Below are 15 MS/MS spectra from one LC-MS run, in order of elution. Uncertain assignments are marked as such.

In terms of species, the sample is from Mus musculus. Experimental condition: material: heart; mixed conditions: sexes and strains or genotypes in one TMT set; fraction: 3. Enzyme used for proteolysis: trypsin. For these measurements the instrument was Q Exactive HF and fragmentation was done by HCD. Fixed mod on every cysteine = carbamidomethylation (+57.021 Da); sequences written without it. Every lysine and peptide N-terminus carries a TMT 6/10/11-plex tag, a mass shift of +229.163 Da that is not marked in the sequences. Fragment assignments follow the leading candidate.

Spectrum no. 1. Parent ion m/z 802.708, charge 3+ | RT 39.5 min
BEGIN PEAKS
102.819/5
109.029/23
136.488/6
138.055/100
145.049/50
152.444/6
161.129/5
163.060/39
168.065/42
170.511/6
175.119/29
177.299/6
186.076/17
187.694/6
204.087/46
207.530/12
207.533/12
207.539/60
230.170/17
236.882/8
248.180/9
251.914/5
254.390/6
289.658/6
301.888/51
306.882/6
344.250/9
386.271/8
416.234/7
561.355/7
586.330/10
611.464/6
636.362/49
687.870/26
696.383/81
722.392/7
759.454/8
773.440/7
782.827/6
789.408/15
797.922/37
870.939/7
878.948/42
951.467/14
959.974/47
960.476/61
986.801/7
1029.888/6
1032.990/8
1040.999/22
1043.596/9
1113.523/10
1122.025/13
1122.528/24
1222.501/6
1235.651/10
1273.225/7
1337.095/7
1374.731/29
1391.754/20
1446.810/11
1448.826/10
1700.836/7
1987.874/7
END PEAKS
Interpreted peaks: none
What it could be: unknown

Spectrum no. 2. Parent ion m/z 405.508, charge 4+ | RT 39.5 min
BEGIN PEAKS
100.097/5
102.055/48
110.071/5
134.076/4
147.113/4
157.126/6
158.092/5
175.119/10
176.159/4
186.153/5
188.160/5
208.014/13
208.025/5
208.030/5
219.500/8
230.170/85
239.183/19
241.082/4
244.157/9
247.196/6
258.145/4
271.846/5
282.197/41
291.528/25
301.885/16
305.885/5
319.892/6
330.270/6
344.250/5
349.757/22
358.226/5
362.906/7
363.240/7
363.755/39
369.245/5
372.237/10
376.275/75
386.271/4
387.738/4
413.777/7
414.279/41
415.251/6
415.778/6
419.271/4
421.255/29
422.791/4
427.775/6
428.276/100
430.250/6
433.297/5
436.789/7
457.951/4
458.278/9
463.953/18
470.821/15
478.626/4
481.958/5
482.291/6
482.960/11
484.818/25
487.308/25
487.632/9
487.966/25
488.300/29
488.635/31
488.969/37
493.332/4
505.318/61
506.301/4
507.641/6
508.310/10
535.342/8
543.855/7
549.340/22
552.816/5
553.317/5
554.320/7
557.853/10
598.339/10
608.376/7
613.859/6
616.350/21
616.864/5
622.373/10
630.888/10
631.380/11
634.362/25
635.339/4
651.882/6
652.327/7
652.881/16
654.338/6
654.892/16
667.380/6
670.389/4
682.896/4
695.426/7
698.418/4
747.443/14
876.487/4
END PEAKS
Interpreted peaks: 428.28 -> b3-NH3++ | 230.17 -> whole tag | 376.28 -> y1+ | 505.32 -> y2+ | 102.06 -> Imm-E | 363.76 -> b2-NH3++ | 291.53 -> b3+++ | 484.82 -> b4-NH3++ | 634.36 -> y3+ | 487.31 -> y2-H2O+ | 549.34 -> b5-NH3++ | 616.35 -> y3-H2O+ | 747.44 -> y4+ | 557.85 -> b5++ | 372.24 -> b5+++ | 622.37 -> b6++ | 244.16 -> y2-H2O++ | 608.38 -> y6-H2O++ | 436.79 -> b3++ | 415.25 -> b6+++ | 613.86 -> b6-NH3++ | 386.27 -> b1+ | 493.33 -> b4++ | 876.49 -> y5+
What it could be:
* RKELEEK | 0.99

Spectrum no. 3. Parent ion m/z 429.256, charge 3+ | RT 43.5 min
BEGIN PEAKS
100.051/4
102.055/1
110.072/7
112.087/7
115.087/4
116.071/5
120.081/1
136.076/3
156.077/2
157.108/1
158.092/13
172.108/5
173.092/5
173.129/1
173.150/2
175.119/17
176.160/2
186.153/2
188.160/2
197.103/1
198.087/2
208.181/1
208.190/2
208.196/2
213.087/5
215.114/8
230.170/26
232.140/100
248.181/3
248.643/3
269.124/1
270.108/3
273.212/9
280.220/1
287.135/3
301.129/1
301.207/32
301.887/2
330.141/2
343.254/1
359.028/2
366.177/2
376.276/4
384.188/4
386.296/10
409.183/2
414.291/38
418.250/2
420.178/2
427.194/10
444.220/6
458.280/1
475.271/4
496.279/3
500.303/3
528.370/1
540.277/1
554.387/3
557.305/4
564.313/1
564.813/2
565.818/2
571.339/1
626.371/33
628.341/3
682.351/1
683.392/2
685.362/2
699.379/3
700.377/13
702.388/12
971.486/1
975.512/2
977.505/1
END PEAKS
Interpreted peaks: none
What it could be: unknown

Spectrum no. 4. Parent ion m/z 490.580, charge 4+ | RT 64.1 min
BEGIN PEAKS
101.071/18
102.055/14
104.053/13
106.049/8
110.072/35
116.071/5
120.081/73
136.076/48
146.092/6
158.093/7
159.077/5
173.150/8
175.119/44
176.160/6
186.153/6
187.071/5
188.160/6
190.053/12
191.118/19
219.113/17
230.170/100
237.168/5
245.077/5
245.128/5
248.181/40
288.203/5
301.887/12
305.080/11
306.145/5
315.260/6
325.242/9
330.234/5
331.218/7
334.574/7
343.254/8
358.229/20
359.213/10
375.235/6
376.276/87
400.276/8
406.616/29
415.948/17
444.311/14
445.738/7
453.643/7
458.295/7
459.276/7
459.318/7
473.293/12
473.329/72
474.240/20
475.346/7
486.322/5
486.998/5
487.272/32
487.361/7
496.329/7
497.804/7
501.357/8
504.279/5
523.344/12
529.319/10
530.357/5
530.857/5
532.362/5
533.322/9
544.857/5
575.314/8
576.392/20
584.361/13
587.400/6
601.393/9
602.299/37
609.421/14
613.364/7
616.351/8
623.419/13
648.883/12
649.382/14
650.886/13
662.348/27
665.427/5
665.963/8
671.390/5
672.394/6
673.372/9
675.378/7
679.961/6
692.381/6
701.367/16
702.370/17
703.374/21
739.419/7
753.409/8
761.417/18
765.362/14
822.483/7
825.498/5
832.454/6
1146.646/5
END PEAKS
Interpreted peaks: 230.17 -> whole tag | 376.28 -> y1+ | 120.08 -> Imm-F | 473.33 -> y2+ | 101.07 -> Imm-Q | 415.95 -> b5+++ | 584.36 -> y3-NH3+ | 623.42 -> b5++ | 601.39 -> y3+ | 501.36 -> b3++ | 458.30 -> y8+++ | 453.64 -> b6+++ | 496.33 -> b7+++ | 334.57 -> b3+++ | 679.96 -> b6++ | 237.17 -> y2++ | 486.32 -> p-NH3++++
What it could be:
* KGKPFIQPK | 0.65

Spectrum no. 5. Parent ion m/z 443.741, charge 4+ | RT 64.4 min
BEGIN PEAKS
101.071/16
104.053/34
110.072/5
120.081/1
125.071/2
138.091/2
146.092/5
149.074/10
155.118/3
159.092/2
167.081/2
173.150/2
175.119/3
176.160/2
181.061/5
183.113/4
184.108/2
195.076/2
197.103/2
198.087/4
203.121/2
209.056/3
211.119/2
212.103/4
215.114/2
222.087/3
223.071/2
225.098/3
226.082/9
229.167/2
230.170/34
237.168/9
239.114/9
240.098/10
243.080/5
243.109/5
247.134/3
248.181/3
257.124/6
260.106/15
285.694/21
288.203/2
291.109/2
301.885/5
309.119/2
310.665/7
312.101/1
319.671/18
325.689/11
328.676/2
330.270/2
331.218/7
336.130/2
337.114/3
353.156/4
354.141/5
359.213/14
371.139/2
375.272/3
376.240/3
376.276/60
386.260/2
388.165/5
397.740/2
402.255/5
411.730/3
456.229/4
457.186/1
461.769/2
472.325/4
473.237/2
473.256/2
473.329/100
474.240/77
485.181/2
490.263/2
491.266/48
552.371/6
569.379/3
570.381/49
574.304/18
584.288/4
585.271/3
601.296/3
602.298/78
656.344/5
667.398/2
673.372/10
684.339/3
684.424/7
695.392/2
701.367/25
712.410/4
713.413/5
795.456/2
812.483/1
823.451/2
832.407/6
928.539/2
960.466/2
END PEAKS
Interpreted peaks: 473.33 -> y2+ | 602.30 -> b3+ | 474.24 -> b2+ | 376.28 -> y1+ | 570.38 -> y3+ | 104.05 -> Imm-M | 230.17 -> whole tag | 701.37 -> b4+ | 285.69 -> y3++ | 574.30 -> a3+ | 101.07 -> Imm-Q | 260.11 -> MQ internal | 359.21 -> b1+ | 673.37 -> a4+ | 237.17 -> y2++ | 331.22 -> a1+ | 684.42 -> y4+ | 832.41 -> b5+ | 257.12 -> QQ internal | 552.37 -> y3-H2O+ | 388.17 -> MQQ internal | 243.11 -> QN internal | 456.23 -> b2-H2O+ | 584.29 -> b3-H2O+ | 212.10 -> NP internal | 684.34 -> b4-NH3+ | 585.27 -> b3-NH3+ | 667.40 -> y4-NH3+ | 795.46 -> y5-NH3+ | 184.11 -> NP-CO internal | 960.47 -> b6+ | 215.11 -> QN-CO internal | 812.48 -> y5+
What it could be:
* EDQVMQQNPPK | 0.99

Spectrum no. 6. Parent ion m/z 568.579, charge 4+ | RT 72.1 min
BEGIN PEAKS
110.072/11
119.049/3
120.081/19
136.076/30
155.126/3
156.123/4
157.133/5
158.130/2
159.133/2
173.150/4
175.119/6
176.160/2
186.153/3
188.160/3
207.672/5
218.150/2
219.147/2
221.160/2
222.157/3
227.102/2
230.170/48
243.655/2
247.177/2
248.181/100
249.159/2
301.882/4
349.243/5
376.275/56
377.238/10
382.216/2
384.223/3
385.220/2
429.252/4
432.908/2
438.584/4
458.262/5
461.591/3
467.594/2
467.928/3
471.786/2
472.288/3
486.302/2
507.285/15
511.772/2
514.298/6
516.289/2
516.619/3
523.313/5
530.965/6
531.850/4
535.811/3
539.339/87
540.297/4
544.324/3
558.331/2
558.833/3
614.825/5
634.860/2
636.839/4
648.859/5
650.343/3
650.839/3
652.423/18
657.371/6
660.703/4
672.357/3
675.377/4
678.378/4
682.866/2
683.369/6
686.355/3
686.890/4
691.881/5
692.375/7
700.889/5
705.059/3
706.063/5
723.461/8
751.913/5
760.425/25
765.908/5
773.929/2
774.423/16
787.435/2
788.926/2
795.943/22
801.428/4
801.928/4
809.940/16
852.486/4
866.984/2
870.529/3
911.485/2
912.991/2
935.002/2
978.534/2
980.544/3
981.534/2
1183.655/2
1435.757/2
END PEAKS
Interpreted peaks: none
What it could be: none found

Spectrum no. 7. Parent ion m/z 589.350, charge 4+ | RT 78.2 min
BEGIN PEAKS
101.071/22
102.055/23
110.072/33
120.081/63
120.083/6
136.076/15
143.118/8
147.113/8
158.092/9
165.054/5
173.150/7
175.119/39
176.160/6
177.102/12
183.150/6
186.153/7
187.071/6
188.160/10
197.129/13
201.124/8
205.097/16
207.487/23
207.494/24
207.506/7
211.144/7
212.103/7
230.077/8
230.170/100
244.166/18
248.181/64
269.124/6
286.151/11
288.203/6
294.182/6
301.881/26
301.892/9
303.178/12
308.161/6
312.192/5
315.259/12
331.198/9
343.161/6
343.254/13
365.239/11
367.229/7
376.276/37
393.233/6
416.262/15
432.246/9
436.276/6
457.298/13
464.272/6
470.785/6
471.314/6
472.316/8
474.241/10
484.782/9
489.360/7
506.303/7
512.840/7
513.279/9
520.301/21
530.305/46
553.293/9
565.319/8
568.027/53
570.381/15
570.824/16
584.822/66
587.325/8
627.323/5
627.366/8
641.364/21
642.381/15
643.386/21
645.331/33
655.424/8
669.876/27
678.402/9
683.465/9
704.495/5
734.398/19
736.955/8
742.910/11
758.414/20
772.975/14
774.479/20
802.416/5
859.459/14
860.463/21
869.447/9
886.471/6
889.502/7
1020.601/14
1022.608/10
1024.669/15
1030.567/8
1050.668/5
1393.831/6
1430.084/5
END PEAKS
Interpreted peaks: none
What it could be: no reliable match

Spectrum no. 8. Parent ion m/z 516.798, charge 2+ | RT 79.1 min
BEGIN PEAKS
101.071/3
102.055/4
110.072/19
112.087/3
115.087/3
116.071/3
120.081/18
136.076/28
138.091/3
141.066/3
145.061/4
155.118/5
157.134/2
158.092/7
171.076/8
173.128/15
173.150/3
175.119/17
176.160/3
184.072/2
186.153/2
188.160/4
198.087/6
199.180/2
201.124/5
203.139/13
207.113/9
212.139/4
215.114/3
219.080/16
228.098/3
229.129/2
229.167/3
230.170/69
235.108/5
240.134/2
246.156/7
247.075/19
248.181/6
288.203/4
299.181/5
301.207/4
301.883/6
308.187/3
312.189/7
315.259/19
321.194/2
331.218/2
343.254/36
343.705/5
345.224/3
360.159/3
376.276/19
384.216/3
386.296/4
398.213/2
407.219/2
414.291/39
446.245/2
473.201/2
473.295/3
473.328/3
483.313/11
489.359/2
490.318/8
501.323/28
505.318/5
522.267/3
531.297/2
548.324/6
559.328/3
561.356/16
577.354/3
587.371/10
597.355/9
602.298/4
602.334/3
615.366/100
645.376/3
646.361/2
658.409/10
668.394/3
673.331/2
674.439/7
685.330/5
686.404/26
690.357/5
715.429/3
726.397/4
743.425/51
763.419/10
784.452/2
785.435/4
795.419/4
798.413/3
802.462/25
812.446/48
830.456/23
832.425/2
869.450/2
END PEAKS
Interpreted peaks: 615.37 -> b4+ | 230.17 -> whole tag | 743.43 -> b6+ | 812.45 -> b7-H2O+ | 414.29 -> b2+ | 343.25 -> b1+ | 501.32 -> b3+ | 686.40 -> b5+ | 802.46 -> a7+ | 830.46 -> b7+ | 315.26 -> a1+ | 173.13 -> SI-CO internal | 203.14 -> y2+ | 483.31 -> b3-H2O+ | 587.37 -> a4+ | 658.41 -> a5+ | 597.36 -> b4-H2O+ | 201.12 -> SI internal | 726.40 -> b6-NH3+ | 145.06 -> GS internal | 386.30 -> a2+ | 473.33 -> a3+ | 715.43 -> a6+ | 668.39 -> b5-H2O+
What it could be:
* IASNAGSIA | 0.90
Organism: Mus musculus

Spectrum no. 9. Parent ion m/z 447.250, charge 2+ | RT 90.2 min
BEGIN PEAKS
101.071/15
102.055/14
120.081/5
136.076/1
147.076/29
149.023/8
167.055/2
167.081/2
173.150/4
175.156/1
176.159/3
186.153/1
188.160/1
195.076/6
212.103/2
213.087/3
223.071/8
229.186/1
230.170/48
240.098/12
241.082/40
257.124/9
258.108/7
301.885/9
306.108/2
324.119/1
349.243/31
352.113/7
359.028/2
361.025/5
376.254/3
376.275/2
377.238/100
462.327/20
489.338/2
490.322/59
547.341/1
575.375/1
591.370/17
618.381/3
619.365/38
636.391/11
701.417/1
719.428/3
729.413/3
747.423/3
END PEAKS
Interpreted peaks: none
What it could be: unidentified

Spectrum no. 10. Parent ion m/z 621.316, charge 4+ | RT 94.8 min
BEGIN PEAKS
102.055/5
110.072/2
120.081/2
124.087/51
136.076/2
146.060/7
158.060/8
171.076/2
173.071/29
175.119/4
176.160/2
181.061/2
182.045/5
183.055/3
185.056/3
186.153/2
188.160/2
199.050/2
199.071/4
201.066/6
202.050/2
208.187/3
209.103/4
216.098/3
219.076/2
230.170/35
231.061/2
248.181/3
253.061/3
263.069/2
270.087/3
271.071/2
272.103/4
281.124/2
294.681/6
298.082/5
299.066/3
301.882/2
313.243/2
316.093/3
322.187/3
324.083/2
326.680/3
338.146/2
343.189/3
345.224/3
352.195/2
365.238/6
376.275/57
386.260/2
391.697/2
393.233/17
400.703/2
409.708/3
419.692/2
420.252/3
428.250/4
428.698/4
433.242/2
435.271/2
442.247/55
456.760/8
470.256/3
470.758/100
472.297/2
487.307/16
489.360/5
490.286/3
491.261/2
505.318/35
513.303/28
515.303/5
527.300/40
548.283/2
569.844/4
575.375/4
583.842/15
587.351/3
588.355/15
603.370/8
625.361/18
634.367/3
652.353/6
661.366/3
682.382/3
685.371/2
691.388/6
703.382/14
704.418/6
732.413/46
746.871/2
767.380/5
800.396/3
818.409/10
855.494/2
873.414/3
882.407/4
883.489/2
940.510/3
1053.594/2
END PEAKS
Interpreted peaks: none
What it could be: unassigned

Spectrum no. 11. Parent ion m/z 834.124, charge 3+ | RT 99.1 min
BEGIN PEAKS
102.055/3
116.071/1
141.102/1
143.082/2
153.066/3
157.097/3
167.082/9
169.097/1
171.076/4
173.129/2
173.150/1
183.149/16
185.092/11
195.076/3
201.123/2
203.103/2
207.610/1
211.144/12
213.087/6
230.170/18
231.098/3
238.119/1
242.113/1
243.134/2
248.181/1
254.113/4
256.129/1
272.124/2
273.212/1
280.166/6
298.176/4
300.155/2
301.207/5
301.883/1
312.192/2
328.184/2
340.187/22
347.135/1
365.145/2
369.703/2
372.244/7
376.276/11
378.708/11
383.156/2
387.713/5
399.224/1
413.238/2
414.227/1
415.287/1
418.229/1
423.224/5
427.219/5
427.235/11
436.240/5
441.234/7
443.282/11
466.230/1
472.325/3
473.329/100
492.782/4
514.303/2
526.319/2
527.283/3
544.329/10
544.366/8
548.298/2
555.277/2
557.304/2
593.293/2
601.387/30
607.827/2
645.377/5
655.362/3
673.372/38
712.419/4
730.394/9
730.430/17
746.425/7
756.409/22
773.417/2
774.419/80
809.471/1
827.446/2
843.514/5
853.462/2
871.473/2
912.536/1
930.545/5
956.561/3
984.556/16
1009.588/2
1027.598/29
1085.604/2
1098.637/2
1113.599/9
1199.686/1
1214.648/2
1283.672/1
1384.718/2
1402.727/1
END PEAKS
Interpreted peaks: 473.33 -> y2+ | 774.42 -> b6+ | 673.37 -> b5+ | 601.39 -> y4+ | 1027.60 -> y8+ | 756.41 -> b6-H2O+ | 340.19 -> PIE internal | 230.17 -> whole tag | 730.43 -> y5+ | 183.15 -> PI-CO internal | 984.56 -> b8+ | 211.14 -> PI internal | 376.28 -> y1+ | 443.28 -> b3+ | 185.09 -> PS internal | 544.33 -> b4+ | 1113.60 -> b9+ | 167.08 -> PS-H2O internal | 544.37 -> y3+ | 746.43 -> a6+ | 441.23 -> ETPI internal | 372.24 -> b2+ | 280.17 -> PSL-H2O internal | 213.09 -> TE-H2O internal | 843.51 -> y6+ | 645.38 -> a5+ | 930.55 -> y7+ | 427.22 -> PSLE internal | 301.21 -> b1+ | 712.42 -> y5-H2O+ | 298.18 -> PSL internal | 956.56 -> a8+ | 157.10 -> PS-CO internal | 231.10 -> TE internal | 655.36 -> b5-H2O+ | 102.06 -> Imm-E | 243.13 -> IE internal | 1098.64 -> y9+ | 312.19 -> TPI internal | 1009.59 -> y8-H2O+ | 871.47 -> b7+ | 143.08 -> AA internal | 173.13 -> SL-CO internal | 555.28 -> PSLEGA internal | 1214.65 -> b10+ | 853.46 -> b7-H2O+ | 514.30 -> y8++ | 1384.72 -> b12-H2O+ | 300.16 -> LEG internal | 1085.60 -> a9+ | 201.12 -> SL internal | 526.32 -> b4-H2O+ | 203.10 -> TE-CO internal | 415.29 -> a3+ | 273.21 -> a1+ | 238.12 -> APS-H2O internal | 256.13 -> APS internal | 1402.73 -> b12+ | 912.54 -> y7-H2O+ | 1199.69 -> y10+ | 141.10 -> AP-CO internal | 1283.67 -> b11-H2O+ | 169.10 -> AP internal
What it could be:
* AAATETPIETSTAPSLEGAPK | 0.99
Organism: Mus musculus

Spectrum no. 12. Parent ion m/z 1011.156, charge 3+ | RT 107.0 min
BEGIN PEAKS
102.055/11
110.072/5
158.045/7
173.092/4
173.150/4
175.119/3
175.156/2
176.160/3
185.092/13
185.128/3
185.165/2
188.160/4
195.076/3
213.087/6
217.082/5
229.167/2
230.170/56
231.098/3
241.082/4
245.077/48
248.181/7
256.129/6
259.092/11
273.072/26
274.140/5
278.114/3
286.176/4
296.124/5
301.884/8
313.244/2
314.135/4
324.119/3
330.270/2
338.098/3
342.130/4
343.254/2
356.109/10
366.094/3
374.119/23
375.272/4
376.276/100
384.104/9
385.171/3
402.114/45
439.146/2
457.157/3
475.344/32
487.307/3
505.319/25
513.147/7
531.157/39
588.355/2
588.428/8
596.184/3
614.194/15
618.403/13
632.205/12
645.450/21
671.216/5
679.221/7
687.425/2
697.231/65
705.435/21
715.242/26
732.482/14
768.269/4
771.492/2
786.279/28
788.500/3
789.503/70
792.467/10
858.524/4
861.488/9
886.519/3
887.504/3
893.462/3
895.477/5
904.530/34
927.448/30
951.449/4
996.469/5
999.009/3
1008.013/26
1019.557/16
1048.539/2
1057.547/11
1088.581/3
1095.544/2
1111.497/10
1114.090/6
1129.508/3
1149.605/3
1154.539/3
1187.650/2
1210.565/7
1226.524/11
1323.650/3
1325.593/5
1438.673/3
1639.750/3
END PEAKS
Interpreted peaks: none
What it could be: no peptide assigned

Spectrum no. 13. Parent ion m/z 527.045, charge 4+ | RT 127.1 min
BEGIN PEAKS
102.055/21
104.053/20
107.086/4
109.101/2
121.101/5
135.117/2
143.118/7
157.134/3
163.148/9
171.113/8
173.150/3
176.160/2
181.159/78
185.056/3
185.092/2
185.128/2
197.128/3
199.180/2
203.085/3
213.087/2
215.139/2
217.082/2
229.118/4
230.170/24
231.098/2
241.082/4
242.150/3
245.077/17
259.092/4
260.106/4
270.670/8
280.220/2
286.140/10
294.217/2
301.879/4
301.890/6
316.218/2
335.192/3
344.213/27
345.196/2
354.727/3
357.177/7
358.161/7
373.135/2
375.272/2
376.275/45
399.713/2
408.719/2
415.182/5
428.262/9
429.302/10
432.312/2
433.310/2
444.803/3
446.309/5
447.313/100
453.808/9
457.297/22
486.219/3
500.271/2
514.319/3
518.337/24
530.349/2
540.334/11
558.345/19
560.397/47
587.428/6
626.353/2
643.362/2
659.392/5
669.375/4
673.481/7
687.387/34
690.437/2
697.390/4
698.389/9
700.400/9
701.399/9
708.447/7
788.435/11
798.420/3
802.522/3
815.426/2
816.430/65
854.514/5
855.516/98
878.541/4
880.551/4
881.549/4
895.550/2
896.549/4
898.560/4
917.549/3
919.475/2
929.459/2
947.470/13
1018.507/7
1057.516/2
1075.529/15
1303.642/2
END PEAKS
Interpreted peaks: 447.31 -> y2+ | 816.43 -> b5+ | 560.40 -> y3+ | 376.28 -> y1+ | 687.39 -> b4+ | 344.21 -> b1+ | 230.17 -> whole tag | 457.30 -> b2+ | 102.06 -> Imm-E | 104.05 -> Imm-M | 558.35 -> b3+ | 245.08 -> DE internal | 1075.53 -> b8+ | 947.47 -> b6+ | 540.33 -> b3-H2O+ | 788.44 -> a5+ | 429.30 -> a2+ | 286.14 -> GLD internal | 171.11 -> GL internal | 143.12 -> GL-CO internal | 673.48 -> y4+ | 1018.51 -> b7+ | 357.18 -> AGLD internal | 358.16 -> LDE internal | 415.18 -> GLDE internal | 659.39 -> a4+ | 259.09 -> EE internal | 229.12 -> LD internal | 241.08 -> EE-H2O internal | 260.11 -> MAG internal | 669.38 -> b4-H2O+ | 242.15 -> AGL internal | 203.09 -> MA internal | 157.13 -> IA-CO internal | 798.42 -> b5-H2O+ | 917.55 -> y6+ | 802.52 -> y5+ | 197.13 -> LT-H2O internal | 316.22 -> a1+ | 217.08 -> DE-CO internal | 185.13 -> IA internal | 213.09 -> TE-H2O internal | 530.35 -> a3+ | 1057.52 -> b8-H2O+ | 1303.64 -> b10+ | 929.46 -> b6-H2O+ | 215.14 -> LT internal | 231.10 -> TE internal | 919.48 -> a6+
What it could be:
* NLTEEMAGLDEIIAK | 0.99
Organism: Mus musculus

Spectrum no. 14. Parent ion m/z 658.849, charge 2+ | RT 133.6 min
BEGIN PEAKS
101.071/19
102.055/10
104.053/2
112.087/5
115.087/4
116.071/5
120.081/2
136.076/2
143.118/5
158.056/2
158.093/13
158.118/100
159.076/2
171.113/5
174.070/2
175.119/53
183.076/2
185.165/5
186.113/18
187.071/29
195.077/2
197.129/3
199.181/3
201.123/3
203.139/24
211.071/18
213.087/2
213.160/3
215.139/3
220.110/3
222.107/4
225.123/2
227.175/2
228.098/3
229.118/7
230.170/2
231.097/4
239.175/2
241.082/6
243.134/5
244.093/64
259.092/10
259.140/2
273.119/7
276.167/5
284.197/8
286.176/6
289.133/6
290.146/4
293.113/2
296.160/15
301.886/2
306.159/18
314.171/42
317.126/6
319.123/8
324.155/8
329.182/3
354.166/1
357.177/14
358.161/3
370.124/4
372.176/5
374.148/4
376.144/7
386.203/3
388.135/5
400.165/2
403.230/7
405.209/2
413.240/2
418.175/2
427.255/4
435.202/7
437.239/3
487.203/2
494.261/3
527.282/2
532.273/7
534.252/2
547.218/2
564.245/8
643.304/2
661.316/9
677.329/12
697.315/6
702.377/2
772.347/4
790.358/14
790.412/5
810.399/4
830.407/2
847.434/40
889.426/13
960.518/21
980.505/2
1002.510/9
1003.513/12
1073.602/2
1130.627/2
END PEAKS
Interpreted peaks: none
What it could be: none found

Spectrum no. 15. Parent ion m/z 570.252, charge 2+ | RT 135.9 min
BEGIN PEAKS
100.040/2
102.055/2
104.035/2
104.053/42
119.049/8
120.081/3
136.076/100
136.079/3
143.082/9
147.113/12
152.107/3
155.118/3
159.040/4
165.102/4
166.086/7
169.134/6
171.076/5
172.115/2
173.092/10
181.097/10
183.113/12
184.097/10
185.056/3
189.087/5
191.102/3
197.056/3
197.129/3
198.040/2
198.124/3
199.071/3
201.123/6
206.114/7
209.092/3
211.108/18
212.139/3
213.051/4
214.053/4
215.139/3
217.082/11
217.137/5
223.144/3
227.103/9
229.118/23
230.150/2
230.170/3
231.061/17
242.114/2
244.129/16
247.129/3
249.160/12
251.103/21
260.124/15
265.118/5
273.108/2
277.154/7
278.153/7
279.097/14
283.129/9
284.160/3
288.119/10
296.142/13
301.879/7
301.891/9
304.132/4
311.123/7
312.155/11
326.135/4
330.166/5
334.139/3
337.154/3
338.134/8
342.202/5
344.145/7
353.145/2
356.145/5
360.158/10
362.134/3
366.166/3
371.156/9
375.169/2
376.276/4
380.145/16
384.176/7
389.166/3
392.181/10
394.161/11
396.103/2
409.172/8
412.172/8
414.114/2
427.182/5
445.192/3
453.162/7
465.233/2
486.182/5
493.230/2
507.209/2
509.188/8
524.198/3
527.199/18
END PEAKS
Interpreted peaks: none
What it could be: not identified